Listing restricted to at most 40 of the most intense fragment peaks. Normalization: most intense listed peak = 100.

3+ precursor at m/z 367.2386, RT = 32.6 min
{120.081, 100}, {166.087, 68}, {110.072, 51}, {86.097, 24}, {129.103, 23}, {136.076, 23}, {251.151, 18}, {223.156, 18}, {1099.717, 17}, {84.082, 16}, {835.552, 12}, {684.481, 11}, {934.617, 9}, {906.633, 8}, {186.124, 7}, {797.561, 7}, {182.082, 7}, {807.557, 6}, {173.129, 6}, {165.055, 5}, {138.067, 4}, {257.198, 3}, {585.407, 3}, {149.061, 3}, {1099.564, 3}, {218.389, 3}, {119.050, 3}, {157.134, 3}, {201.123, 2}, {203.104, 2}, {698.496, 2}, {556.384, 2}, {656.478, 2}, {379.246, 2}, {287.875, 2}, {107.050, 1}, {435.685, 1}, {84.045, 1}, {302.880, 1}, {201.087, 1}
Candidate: HLKKKSIVF - secure
Mods: none
Formula: C53H90N14O11
Precursor mass error: +2.4 ppm
Explained intensity: 70%
Bonds covered: 4 of 8
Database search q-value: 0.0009
Source protein: Probable ATP-dependent RNA helicase DDX10 (DDX10, Q13206)
Peak annotations:
{120.081, 100} [imm. F], {166.087, 68} [y1], {110.072, 51} [imm. H], {86.097, 24} [imm. L/I], {129.103, 23} [?], {136.076, 23} [?], {251.151, 18} [b2], {223.156, 18} [a2], {1099.717, 17} [?], {84.082, 16} [imm. K-NH3], {835.552, 12} [b7], {684.481, 11} [?], {934.617, 9} [b8], {906.633, 8} [?], {186.124, 7} [?], {797.561, 7} [?], {182.082, 7} [?], {807.557, 6} [a7], {173.129, 6} [int(SI-CO)], {165.055, 5} [?], {138.067, 4} [?], {257.198, 3} [int(KK)], {585.407, 3} [?], {149.061, 3} [?], {1099.564, 3} [?], {218.389, 3} [?], {119.050, 3} [?], {157.134, 3} [?], {201.123, 2} [int(SI)], {203.104, 2} [?], {698.496, 2} [?], {556.384, 2} [?], {656.478, 2} [?], {379.246, 2} [b3], {287.875, 2} [?], {107.050, 1} [?], {435.685, 1} [?], {84.045, 1} [?], {302.880, 1} [?], {201.087, 1} [?]

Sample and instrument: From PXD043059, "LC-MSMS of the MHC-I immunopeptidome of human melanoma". The sample material stems from Homo sapiens. No protease step here; the peptides were measured undigested. Instrument = orbitrap.